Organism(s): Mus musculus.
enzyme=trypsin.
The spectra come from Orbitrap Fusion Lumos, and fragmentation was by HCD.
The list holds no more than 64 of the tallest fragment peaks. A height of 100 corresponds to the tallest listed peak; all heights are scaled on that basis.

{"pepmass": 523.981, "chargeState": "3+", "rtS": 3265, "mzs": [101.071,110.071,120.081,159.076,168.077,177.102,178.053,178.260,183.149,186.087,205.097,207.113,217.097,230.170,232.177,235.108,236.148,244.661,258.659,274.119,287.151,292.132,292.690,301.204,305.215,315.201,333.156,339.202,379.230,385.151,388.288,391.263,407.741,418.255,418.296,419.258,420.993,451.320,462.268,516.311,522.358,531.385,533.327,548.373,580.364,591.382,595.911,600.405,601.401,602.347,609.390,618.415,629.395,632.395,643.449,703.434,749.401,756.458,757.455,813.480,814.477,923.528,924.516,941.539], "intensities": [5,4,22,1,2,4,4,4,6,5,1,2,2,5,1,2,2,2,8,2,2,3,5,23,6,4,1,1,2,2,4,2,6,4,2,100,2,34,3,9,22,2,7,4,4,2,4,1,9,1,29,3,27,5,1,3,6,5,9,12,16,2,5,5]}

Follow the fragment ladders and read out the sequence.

Neutral mass 1568.921 Da (precursor m/z 523.981, 3+).

Start at 19.018 (water plus a proton) and follow the y series from the C-terminus:
y1 451.320: +432.302 = K(+304.21)
y2 522.358: +71.038 = A
y3 609.390: +87.032 = S
y4 756.458: +147.068 = F
y5 813.480: +57.022 = G
y6 941.539: +128.059 = Q
Subtracting the last y ion from MH+: 628.39 = a gap of unknown composition

The b series is read from the N-terminus and starts from a proton (1.007):
b1 419.258: +418.251 = N with the terminal +304.21
b2 516.311: +97.053 = P
b3 629.395: +113.084 = L/I
b4 757.455: +128.060 = Q
b5 814.477: +57.022 = G

The peptide [+304.2071]-NPIQGFSAK[+304.2071] is the match, with a theoretical mass of 1568.917 Da. The masses do not tell L from I, so that choice is not read from the ladders.

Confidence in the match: 99%
Assignments:
  451.320 y1
  522.358 y2
  609.390 y3
  756.458 y4
  813.480 y5
  941.539 y6
  419.258 b1
  516.311 b2
  629.395 b3
  757.455 b4
  814.477 b5
  591.382 y3-18
  923.528 y6-18
  924.516 y6-17
  462.268 y6-18^2
  391.263 a1
  601.401 a3
  159.076 int(SA)
  177.102 int(GF-28)
  186.087 int(QG)
  205.097 int(GF)
  207.113 int(FS-28)
  217.097 int(FS-18)
  235.108 int(FS)
  274.119 int(GFS-18)
  292.132 int(GFS)
  333.156 int(QGF)
  339.202 int(PIQ)
  101.071 immonium Q
  120.081 immonium F
  305.215 tag ion